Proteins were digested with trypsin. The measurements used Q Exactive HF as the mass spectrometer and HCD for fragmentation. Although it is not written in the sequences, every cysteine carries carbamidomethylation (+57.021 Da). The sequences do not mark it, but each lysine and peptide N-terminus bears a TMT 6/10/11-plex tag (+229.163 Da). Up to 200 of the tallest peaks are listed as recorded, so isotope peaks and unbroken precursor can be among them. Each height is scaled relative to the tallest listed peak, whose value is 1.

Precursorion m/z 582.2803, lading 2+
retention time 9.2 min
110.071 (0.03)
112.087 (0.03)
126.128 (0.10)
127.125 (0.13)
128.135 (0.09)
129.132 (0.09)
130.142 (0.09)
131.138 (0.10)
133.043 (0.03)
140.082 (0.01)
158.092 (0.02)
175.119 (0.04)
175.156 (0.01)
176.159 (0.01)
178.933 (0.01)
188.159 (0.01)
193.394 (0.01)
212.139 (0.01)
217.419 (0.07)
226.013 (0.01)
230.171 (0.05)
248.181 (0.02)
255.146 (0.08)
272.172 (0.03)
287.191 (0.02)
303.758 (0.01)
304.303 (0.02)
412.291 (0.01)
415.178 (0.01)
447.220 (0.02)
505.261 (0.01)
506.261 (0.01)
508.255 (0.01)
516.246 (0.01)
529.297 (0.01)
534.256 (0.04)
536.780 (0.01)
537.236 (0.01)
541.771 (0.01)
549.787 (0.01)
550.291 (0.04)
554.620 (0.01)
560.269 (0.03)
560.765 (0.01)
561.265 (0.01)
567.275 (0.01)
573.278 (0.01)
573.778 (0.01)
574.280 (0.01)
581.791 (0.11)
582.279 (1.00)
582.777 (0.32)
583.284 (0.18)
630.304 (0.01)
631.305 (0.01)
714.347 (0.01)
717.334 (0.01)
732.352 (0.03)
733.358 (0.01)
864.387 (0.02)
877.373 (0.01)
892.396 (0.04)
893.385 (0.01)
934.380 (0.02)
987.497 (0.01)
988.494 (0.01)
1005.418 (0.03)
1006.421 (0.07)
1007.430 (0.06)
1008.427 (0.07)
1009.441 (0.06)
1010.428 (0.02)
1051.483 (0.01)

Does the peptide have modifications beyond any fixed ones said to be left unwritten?
Negative.

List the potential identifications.
1) GCSPTCPR (99%)

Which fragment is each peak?
y1 175.119
y2 272.172
y5 630.304
y6 717.334
y7 877.373
b1 287.191
b2 447.220
b3 534.256
b5 732.352
b6 892.396
y1-NH3 158.092
y2-NH3 255.146
y3-NH3 415.178
b3-H2O 516.246
b5-H2O 714.347
a3 506.261
a6 864.387
precursor-H2O++ 573.278
precursor++ 582.279
imm. R-NH3 112.087
imm. C(cam) 133.043
cleaved tag 230.171
reporter 126.128
reporter 127.125
reporter 128.135
reporter 129.132
reporter 130.142
reporter 131.138
precursor-H2O++ isotope 573.778
precursor-H2O++ 2nd isotope 574.280
precursor++ isotope 582.777
precursor++ 2nd isotope 583.284
y5 isotope 631.305
b5 isotope 733.358

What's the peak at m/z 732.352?
The signal at m/z 732.352 corresponds to b5, namely the first 5 residues (GCSPT), charge 1+.

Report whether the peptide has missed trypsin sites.
It has none.